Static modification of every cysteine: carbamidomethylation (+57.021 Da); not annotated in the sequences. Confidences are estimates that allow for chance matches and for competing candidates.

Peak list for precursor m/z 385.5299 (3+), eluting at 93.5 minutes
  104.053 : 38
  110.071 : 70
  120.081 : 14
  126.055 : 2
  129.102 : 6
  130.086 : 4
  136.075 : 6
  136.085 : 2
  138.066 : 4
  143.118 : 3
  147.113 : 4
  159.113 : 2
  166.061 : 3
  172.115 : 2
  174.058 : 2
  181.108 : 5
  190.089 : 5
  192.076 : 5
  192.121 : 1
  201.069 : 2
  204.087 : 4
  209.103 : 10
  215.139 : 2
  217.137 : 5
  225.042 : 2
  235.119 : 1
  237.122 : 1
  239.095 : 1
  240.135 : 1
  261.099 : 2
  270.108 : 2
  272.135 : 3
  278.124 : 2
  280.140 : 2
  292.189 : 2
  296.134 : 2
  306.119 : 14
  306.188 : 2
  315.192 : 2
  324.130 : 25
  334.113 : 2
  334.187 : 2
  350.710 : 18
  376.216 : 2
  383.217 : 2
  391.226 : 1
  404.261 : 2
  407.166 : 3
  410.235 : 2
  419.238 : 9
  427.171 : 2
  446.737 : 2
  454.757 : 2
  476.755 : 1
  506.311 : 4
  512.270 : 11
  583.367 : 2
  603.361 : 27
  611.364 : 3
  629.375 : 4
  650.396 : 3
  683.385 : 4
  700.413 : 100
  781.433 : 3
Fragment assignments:
y2 +FA: 237.122
y4 +RL: 506.311
y5 +P: 603.361
y6 +P: 700.413
y6(2+): 350.710
y7(2+) +H: 419.238
y8(2+) +A: 454.757
y9(2+) +D: 512.270
y6-NH3: 683.385
AH-CO internal: 181.108
AH internal: 209.103
HP internal: 235.119
DAH internal: 324.130
PPRLF internal: 611.364
Imm-M: 104.053
Imm-H: 110.071
Imm-F: 120.081
Leading candidate: MDAHPPRLFA
Confidence: 0.99
Modified residues: none
Theoretical neutral mass: 1153.5702 Da
Intensity explained: 72%
Backbone bonds with an ion: 7 of 9
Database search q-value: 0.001
Precursor neutral mass: 1153.568 Da
Cleavage: one end was not made by the enzyme

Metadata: Species sampled: Homo sapiens. Sample details: material: brain; extract: sarkosyl-insoluble fraction; method: label-free LC-MS/MS, Q Exactive Plus. Protease used: trypsin. For these spectra the fragmentation method was HCD.